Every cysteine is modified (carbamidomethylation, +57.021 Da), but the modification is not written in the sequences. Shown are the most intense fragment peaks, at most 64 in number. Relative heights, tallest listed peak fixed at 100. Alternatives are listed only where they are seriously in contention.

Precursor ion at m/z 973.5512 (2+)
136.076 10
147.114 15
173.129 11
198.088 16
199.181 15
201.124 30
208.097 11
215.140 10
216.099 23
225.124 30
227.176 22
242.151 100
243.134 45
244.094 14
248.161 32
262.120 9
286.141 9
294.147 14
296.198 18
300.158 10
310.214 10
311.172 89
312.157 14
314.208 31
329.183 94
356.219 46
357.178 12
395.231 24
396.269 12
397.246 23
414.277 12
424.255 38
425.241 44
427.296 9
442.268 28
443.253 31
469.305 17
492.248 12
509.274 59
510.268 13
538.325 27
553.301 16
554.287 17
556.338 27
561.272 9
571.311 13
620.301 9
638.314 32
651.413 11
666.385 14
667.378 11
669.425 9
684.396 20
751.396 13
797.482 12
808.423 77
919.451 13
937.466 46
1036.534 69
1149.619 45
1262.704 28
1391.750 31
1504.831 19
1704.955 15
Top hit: IQSLLELIVEGLENFTK
Match confidence: possible, 50%
Other possibilities: LQSLLEIIVEGLENFTK, possible, 50%
Observed mass: 1945.088 Da
Peak annotations (top candidate):
y1	147.114
y2	248.161
y3	395.231
y4	509.274
y5	638.314
y6	751.396
y7	808.423
y8	937.466
y9	1036.534
y10	1149.619
y11	1262.704
y12	1391.750
y13	1504.831
y15	1704.955
b2	242.151
b3	329.183
b4	442.268
b6	684.396
b7	797.482
y4-NH3	492.248
y5-H2O	620.301
y8-H2O	919.451
b2-NH3	225.124
b3-H2O	311.172
b3-NH3	312.157
b4-H2O	424.255
b4-NH3	425.241
b5-NH3	538.325
b6-H2O	666.385
internal-SL-CO	173.129
internal-QS-H2O	198.088
internal-LL-CO	199.181
internal-SL	201.124
internal-LE-CO	215.140
internal-QS	216.099
internal-LL	227.176
internal-LE	243.134
internal-EN	244.094
internal-NF	262.120
internal-VEG	286.141
internal-SLL-H2O	296.198
internal-EGL	300.158
internal-SLL	314.208
internal-LLE	356.219
internal-LEN	357.178
internal-SLLE	443.253
internal-LLEL	469.305

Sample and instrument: The study covers Candidatus Kuenenia stuttgartensis and Candidatus Brocadia sapporoensis. The sample: material: enrichment culture biomass. Protein cleavage by trypsin. How were the spectra acquired? On Q Exactive, using HCD.